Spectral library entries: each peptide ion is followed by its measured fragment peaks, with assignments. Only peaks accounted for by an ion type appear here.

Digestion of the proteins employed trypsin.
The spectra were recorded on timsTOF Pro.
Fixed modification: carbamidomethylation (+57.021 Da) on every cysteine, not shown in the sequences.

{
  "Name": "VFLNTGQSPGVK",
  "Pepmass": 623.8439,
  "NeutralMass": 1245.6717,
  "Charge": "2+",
  "peak_list": [[219.147,96,"a2"],[247.142,111,"b2"],[303.201,34,"y3"],[360.227,35,"b3"],[375.199,30,"internal FLN"],[382.242,18,"y4-H2O"],[400.253,515,"y4"],[469.275,36,"y5-H2O"],[476.248,20,"internal FLNT"],[487.285,298,"y5"],[598.316,69,"y6-NH3"],[615.326,18,"prec-NH3^2"],[655.342,27,"y7-NH3"],[672.364,516,"y7"],[755.403,62,"y8-H2O"],[773.411,686,"y8"],[887.454,1000,"y9"],[1000.537,625,"y10"],[1129.585,45,"y11-H2O"],[1147.609,89,"y11"]]
}
ID confidence: 0.99

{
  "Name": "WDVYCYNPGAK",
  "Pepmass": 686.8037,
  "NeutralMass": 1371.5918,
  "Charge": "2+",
  "peak_list": [[302.111,567,"b2"],[372.225,355,"y4"],[486.265,124,"y5"],[585.247,126,"y10-NH3^2"],[649.330,589,"y6"],[809.358,791,"y7"],[972.419,1000,"y8"],[984.350,150,"b7-NH3"],[1071.482,237,"y9"],[1186.516,194,"y10"]]
}
ID confidence: 0.99